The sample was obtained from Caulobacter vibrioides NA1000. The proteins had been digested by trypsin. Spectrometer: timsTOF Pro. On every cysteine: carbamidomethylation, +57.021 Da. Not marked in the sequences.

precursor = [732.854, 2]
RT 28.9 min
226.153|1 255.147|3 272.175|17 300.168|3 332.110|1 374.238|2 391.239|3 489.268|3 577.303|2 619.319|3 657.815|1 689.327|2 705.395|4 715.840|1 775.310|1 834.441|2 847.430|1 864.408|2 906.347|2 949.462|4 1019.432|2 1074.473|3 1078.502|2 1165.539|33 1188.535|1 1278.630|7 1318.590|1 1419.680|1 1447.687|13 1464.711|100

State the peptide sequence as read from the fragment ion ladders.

Precursor neutral mass is 1463.693 Da (m/z 732.854, charge state 2+).

y-ion ladder, read starting at the C-terminus, from H2O plus a proton (19.018):
y ion 391.239: +372.221 = a stretch that the mass alone does not identify
y ion 577.303: +186.064 = a gap consistent with W, or A + D, or E + G
y ion 705.395: +128.092 = K
y ion 834.441: +129.046 = E
y ion 949.462: +115.021 = D
y ion 1078.502: +129.040 = E
y ion 1165.539: +87.037 = S
y ion 1278.630: +113.091 = L/I
What is left from the last y ion to MH+: 186.07 = W

The b-ion series, read from the N-terminus, with a start of 1.007 (one proton):
b2 300.168: +299.161 = a gap consistent with L/I + W
b ion 1074.473: +774.305 = a stretch that the mass alone does not identify
b ion 1318.590: +244.117 = a gap consistent with F + P, or L/I + M
The whole peptide (MH+ - H2O) lies 128.10 above the last b ion, matching K

From these steps alone: WLSEDEK[gap 186.064][gap 244.117]K. Each L may be isoleucine.

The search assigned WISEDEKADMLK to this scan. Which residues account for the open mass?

- AD: calculated 186.064, observed 186.064
- ML: calculated 244.125, observed 244.117
The peptide's calculated mass is 1463.697 Da.

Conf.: confident, 99%
Fragment annotation:
1464.711	parent
1165.539	y10
272.175	a2
1278.630	y11
705.395	y6
949.462	y8
300.168	b2
1074.473	b9
391.239	y3
577.303	y5
834.441	y7
1078.502	y9
1318.590	b11
332.110	int SED